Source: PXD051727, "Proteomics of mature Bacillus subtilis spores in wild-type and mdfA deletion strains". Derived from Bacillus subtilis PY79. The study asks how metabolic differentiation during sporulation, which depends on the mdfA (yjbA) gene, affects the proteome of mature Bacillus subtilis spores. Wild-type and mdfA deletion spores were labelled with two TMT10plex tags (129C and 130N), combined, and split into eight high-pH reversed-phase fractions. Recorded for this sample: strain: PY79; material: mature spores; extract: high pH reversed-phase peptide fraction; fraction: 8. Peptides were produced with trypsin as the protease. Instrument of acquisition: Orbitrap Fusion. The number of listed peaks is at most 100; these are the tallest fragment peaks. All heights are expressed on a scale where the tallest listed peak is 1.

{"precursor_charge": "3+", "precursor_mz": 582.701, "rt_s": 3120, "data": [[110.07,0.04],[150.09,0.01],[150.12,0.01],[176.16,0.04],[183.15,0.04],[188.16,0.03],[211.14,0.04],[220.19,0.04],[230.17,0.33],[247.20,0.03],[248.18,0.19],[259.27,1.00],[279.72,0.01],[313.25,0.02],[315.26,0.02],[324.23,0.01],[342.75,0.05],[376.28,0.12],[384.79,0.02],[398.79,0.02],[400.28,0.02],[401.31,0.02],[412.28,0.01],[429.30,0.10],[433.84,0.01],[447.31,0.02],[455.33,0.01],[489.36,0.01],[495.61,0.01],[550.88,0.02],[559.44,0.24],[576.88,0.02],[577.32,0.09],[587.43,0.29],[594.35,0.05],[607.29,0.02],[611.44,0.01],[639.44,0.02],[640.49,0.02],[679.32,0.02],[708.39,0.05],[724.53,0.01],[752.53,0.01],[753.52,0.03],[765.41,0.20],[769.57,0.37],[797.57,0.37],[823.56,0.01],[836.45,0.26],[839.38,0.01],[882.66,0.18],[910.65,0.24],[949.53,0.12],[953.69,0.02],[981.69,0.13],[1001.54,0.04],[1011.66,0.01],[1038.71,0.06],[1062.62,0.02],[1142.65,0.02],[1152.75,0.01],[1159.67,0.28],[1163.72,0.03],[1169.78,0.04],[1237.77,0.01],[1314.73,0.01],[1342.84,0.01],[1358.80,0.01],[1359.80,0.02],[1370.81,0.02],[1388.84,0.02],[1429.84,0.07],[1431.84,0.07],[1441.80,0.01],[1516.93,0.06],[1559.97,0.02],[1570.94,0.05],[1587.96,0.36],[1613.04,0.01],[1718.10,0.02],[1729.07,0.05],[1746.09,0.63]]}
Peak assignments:
376.28,y1
594.35,y2
708.39,y3
765.41,y4
836.45,y5
949.53,y6
1062.62,y7
1159.67,y8
587.43,b1
342.75,b2 2+
797.57,b3
910.65,b4
981.69,b5
1038.71,b6
1152.75,b7
576.88,b7 2+
577.32,y2-NH3
1142.65,y8-NH3
447.31,b4-NH3 2+
559.44,a1
769.57,a3
882.66,a4
953.69,a5
1746.09,precursor
183.15,internal-PI-CO
211.14,internal-PI
324.23,internal-PII
230.17,tag ion
Candidates:
1. [+229.1629]-K[+229.1629]PIIAGNW[+31.9898]K[+229.1629] (90%)
Modified residues: a TMT 6/10/11-plex tag on the N-terminus, a TMT 6/10/11-plex tag on K1, dioxidation on W8 and a TMT 6/10/11-plex tag on K9
Calculated monoisotopic mass: 1745.0808 Da
Protein match: Triosephosphate isomerase (tpiA, P27876)
Position in protein: 3-11
Taxon: Bacillus subtilis
Order not shown by the fragments: none